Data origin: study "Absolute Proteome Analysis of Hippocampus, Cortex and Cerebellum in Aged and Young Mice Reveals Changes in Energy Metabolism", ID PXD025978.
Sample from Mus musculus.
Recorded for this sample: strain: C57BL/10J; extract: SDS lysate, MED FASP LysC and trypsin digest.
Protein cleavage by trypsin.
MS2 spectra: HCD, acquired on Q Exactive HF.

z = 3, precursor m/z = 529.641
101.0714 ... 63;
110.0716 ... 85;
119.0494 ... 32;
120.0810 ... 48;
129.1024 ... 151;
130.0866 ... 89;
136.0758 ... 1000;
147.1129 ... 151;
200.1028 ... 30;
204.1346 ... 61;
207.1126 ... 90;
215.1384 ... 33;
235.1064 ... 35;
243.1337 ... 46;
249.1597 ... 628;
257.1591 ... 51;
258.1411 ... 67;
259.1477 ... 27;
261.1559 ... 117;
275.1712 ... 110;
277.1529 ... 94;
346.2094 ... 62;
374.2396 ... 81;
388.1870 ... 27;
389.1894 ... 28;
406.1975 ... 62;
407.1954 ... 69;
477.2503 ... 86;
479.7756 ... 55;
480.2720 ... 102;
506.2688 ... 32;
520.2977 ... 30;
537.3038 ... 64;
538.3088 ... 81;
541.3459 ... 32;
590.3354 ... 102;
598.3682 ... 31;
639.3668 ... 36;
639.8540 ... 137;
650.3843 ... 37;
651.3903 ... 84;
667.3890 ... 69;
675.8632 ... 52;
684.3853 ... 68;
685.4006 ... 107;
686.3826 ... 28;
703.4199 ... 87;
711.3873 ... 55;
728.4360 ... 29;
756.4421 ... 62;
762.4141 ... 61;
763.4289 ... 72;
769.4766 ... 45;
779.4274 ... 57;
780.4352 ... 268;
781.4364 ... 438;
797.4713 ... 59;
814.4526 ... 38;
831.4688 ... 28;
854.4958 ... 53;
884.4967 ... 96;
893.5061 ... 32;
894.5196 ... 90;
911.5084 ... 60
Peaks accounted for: imm(Q) at 101.0714 | y1-H2O at 129.1024 | y1-NH3 at 130.0866 | y1 at 147.1129 | y2-H2O at 257.1591 | y2 at 275.1712 | y3 at 346.2094 | y4 at 477.2503 | b5 at 541.3459 | y5 at 590.3354 | b6 at 598.3682 | b7-H2O at 667.3890 | b7 at 685.4006 | y6 at 703.4199 | b8 at 756.4421 | y7-NH3 at 814.4526 | y7 at 831.4688 | b9 at 884.4967
Peptide matches:
1) IRTAVGSAQLLMAQK: 99%
Intensity explained: 23%; Backbone bonds with an ion: 10 of 14; Protein: Disks large-associated protein 1 (Dlgap1, Q9D415); Position in protein: 846-860; Protein's organism: Mus musculus
Apparently also in the isolation window: YIEIYVQK/2 at m/z 528.30, with b2 at 277.1529 | y3 at 374.2396 | b3 at 406.1975 | y4 at 537.3038 | y5 at 650.3843 | y6 at 779.4274